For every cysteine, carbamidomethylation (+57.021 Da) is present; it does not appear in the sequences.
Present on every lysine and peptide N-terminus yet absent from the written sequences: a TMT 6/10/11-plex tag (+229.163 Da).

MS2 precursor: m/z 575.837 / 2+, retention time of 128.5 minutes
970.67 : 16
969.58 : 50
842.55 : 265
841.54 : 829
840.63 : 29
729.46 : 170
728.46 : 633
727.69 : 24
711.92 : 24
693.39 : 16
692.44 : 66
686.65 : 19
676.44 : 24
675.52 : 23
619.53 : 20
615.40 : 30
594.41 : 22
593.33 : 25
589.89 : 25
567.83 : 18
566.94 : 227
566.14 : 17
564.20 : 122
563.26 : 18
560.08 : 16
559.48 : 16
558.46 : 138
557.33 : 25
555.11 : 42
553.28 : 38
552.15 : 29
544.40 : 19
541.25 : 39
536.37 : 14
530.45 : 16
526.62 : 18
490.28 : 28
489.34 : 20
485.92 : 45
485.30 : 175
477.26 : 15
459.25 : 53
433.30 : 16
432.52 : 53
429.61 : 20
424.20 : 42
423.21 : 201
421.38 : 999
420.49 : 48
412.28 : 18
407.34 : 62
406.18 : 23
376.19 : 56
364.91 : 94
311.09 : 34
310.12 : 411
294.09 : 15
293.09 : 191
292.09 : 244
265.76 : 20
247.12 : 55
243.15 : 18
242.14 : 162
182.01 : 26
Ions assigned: 182.01 y1 +Y, 310.12 y2 +Q, 423.21 y3 +I, 593.33 y5 +GL, 692.44 y6 +V, 459.25 b2 +TQ, 558.46 b3 +V, 615.40 b4 +G, 728.46 b5 +L, 841.54 b6 +I, 969.58 b7 +Q, 292.09 y2-H2O, 406.18 y3-NH3, 541.25 b3-NH3, 566.94 p-H2O^2, 424.20 y3 13C, 559.48 b3 13C, 693.39 y6 13C, 729.46 b5 13C, 842.55 b6 13C, 970.67 b7 13C
Assignment: TQVGLIQY
ID confidence: 99%
Modifications: only the fixed ones; Molecular formula: C50[13C]4H88N11[15N]O15; Calculated mass: 1149.6597 Da; Source protein: Integrin alpha-2 (ITGA2, P17301); Taxon: Homo sapiens; Neutral mass: 1149.659 Da; Termini: one end was not made by the enzyme

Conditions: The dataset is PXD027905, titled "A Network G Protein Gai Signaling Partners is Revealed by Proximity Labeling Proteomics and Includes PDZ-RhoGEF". Derived from Homo sapiens. The study used BioID2 proximity labeling in intact cells to find proteins that selectively interact with the GTP-bound (active) form of Gαi1. Biotinylated proteins from cells expressing BioID2-tagged Gαi1 constructs, including a constitutively active mutant, were compared by TMT 10-plex quantitative proteomics. All conditions are multiplexed in one pooled, fractionated sample. The proteins underwent trypsin digestion. These are CID spectra acquired on Orbitrap Fusion. Fragments were measured at unit resolution, so match them within 0.5 m/z.